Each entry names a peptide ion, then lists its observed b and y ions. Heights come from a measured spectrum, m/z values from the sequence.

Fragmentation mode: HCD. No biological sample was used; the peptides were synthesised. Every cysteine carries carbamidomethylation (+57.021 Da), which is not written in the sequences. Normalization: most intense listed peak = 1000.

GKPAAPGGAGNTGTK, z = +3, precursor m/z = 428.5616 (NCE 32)
147.113 / 452 = y1
186.124 / 414 = b2
283.176 / 97 = b3
305.182 / 419 = y3
406.230 / 652 = y4
425.251 / 659 = b5
430.217 / 647 = y10^2
577.294 / 852 = y6
636.346 / 334 = b8
648.331 / 154 = y7
705.353 / 503 = y8
762.374 / 1000 = y9
859.427 / 337 = y10

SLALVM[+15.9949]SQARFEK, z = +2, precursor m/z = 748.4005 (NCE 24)
147.113 / 368 = y1
201.123 / 397 = b2
272.160 / 1000 = b3
276.155 / 245 = y2
385.245 / 584 = b4
423.224 / 216 = y3
484.313 / 240 = b5
506.748 / 57 = y8^2
537.292 / 80 = b10^2
556.282 / 255 = y9^2
579.325 / 176 = y4
610.826 / 38 = b11^2
612.824 / 522 = y10^2
631.348 / 87 = b6
648.342 / 853 = y11^2
650.362 / 224 = y5
675.348 / 171 = b12^2
704.884 / 226 = y12^2
718.380 / 28 = b7
778.421 / 178 = y6
846.439 / 33 = b8
865.453 / 504 = y7
917.476 / 38 = b9
1012.488 / 765 = y8
1073.577 / 148 = b10
1111.556 / 525 = y9
1220.646 / 108 = b11
1224.641 / 161 = y10
1295.678 / 131 = y11
1349.688 / 246 = b12

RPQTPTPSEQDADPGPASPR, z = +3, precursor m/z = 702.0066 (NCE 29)
254.161 / 21 = b2
264.150 / 68 = y5^2
272.172 / 43 = y2
292.661 / 12 = y6^2
341.188 / 266 = y7^2
359.204 / 37 = y3
382.220 / 15 = b3
398.701 / 17 = y8^2
430.241 / 10 = y4
433.230 / 7 = b8^2
483.267 / 59 = b4
497.751 / 21 = b9^2
527.294 / 76 = y5
555.762 / 10 = y11^2
561.781 / 23 = b10^2
584.315 / 85 = y6
619.294 / 65 = b11^2
654.813 / 26 = b12^2
681.368 / 1000 = y7
712.326 / 65 = y14^2
796.395 / 80 = y8
865.453 / 62 = b8
867.432 / 66 = y9
965.451 / 7 = b19^2
982.459 / 71 = y10
994.495 / 116 = b9
1110.517 / 22 = y11
1122.554 / 20 = b10
1237.581 / 17 = b11
1239.560 / 8 = y12
1308.618 / 19 = b12
1326.592 / 7 = y13
1423.645 / 107 = y14
1577.719 / 8 = b15

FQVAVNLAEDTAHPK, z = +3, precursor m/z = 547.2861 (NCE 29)
147.113 / 56 = y1
244.166 / 407 = y2
276.134 / 815 = b2
334.672 / 9 = y6^2
375.203 / 151 = b3
381.224 / 153 = y3
399.193 / 38 = y7^2
434.712 / 86 = y8^2
446.240 / 165 = b4
452.262 / 102 = y4
491.254 / 53 = y9^2
545.308 / 127 = b5
548.275 / 166 = y10^2
553.309 / 220 = y5
597.809 / 181 = y11^2
633.328 / 223 = y12^2
659.351 / 478 = b6
668.336 / 500 = y6
682.862 / 467 = y13^2
746.891 / 41 = y14^2
747.373 / 38 = b14^2
772.435 / 185 = b7
797.379 / 1000 = y7
868.416 / 867 = y8
981.500 / 193 = y9
1095.543 / 235 = y10
1194.611 / 54 = y11
1265.648 / 17 = y12

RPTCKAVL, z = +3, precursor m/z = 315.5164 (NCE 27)
132.102 / 785 = y1
254.161 / 1000 = b2
355.209 / 161 = b3
357.689 / 894 = b6^2
407.224 / 417 = b7^2
430.302 / 124 = y4
515.240 / 245 = b4
590.333 / 104 = y5
643.334 / 490 = b5
714.372 / 230 = b6

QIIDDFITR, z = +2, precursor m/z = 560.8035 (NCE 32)
175.119 / 134 = y1
242.150 / 150 = b2
276.167 / 163 = y2
355.234 / 17 = b3
389.251 / 167 = y3
440.232 / 25 = y7^2
470.261 / 3 = b4
536.319 / 447 = y4
651.346 / 473 = y5
766.373 / 953 = y6
879.457 / 1000 = y7
992.541 / 56 = y8

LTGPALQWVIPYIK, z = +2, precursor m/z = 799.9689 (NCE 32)
147.113 / 73 = y1
215.139 / 39 = b2
260.197 / 131 = y2
272.160 / 7 = b3
369.213 / 6 = b4
423.260 / 49 = y3
440.250 / 86 = b5
520.313 / 1000 = y4
523.805 / 4 = y8^2
553.334 / 34 = b6
580.347 / 11 = y9^2
633.397 / 176 = y5
664.392 / 106 = y11^2
681.393 / 22 = b7
692.903 / 44 = y12^2
732.465 / 126 = y6
743.427 / 6 = y13^2
867.472 / 20 = b8
918.545 / 249 = y7
966.541 / 43 = b9
1046.603 / 195 = y8
1079.625 / 24 = b10
1159.687 / 94 = y9
1230.724 / 41 = y10
1327.777 / 25 = y11
1339.741 / 5 = b12
1384.799 / 58 = y12
1485.846 / 8 = y13

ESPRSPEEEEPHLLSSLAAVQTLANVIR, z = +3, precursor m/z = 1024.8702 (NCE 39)
175.119 / 627 = y1
217.082 / 133 = b2
288.203 / 81 = y2
314.135 / 71 = b3
387.271 / 51 = y3
470.236 / 170 = b4
501.314 / 63 = y4
521.228 / 150 = b9^2
557.268 / 103 = b5
572.352 / 125 = y5
585.749 / 152 = b10^2
634.276 / 74 = b11^2
685.436 / 74 = y6
702.805 / 787 = b12^2
759.347 / 330 = b13^2
783.363 / 126 = b7
786.483 / 159 = y7
815.889 / 131 = b14^2
912.406 / 252 = b8
914.542 / 295 = y8
1041.448 / 369 = b9
1084.647 / 399 = y10
1155.684 / 451 = y11
1170.491 / 1000 = b10
1267.544 / 93 = b11
1268.769 / 132 = y12
1355.801 / 186 = y13
1404.603 / 52 = b12
1442.833 / 340 = y14
1555.917 / 263 = y15
1669.001 / 54 = y16

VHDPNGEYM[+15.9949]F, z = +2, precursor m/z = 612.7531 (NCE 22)
166.086 / 718 = y1
237.135 / 137 = b2
313.122 / 614 = y2
352.162 / 179 = b3
375.164 / 50 = b7^2
456.696 / 446 = b8^2
476.185 / 346 = y3
530.214 / 737 = b9^2
563.257 / 154 = b5
620.279 / 53 = b6
662.249 / 47 = y5
749.321 / 653 = b7
873.345 / 60 = y7
912.385 / 1000 = b8
988.372 / 59 = y8
1059.420 / 489 = b9

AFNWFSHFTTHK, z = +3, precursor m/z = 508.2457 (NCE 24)
147.113 / 20 = y1
219.113 / 157 = b2
284.172 / 11 = y2
317.171 / 1 = y5^2
333.156 / 36 = b3
385.219 / 9 = y3
385.701 / 19 = y6^2
429.217 / 36 = y7^2
486.267 / 20 = y4
502.751 / 130 = y8^2
519.235 / 9 = b4
595.791 / 244 = y9^2
633.336 / 30 = y5
652.812 / 1000 = y10^2
666.303 / 3 = b5
688.812 / 2 = b11^2
726.346 / 130 = y11^2
770.394 / 9 = y6
857.426 / 46 = y7
1004.495 / 49 = y8
1190.574 / 2 = y9
1239.558 / 1 = b10

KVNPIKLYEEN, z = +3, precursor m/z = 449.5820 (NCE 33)
133.061 / 1000 = y1
220.137 / 4 = b4^2
228.171 / 58 = b2
262.103 / 22 = y2
342.214 / 296 = b3
391.146 / 5 = y3
397.268 / 33 = b7^2
439.266 / 155 = b4
478.800 / 55 = b8^2
503.266 / 4 = y8^2
543.321 / 28 = b9^2
552.350 / 159 = b5
607.843 / 22 = b10^2
609.822 / 5 = y10^2
680.445 / 32 = b6
793.529 / 19 = b7
795.388 / 33 = y6
1085.635 / 4 = b9